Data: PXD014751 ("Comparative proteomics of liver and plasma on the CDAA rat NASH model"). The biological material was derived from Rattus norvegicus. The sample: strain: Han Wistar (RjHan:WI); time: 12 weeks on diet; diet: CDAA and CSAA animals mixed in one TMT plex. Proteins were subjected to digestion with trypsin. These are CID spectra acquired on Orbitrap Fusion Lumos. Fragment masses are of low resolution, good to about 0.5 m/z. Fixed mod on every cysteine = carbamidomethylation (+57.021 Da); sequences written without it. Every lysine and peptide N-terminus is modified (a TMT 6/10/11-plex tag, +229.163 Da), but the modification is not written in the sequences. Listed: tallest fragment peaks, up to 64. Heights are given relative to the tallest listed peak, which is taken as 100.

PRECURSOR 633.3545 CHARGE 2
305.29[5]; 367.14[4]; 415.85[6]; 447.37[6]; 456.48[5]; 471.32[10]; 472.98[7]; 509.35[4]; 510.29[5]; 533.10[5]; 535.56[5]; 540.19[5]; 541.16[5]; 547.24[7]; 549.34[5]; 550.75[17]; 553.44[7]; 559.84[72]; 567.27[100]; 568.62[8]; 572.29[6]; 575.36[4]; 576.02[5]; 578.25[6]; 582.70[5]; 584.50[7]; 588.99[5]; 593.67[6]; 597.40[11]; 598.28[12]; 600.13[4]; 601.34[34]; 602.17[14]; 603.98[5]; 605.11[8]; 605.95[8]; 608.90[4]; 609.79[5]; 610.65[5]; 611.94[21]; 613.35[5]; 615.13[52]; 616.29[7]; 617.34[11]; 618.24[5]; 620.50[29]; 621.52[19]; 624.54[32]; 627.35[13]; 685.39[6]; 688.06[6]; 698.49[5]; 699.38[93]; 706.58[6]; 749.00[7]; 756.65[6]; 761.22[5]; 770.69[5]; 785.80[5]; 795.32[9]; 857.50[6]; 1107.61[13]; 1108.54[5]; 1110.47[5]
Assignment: GALLDGTSRF
Conf.: 0.99
Modified residues: only the fixed ones
Calculated monoisotopic mass: 1264.6978 Da
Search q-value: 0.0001
Precursor neutral mass: 1264.694 Da
Order not fixed by the main ion series: G1-L3, S8-R9
Fragment annotation:
510.29 → y4
567.27 → y5
795.32 → y7
471.32 → b3
584.50 → b4
699.38 → b5
857.50 → b7
550.75 → b9²⁺
549.34 → y5-H2O
624.54 → prec-H2O²⁺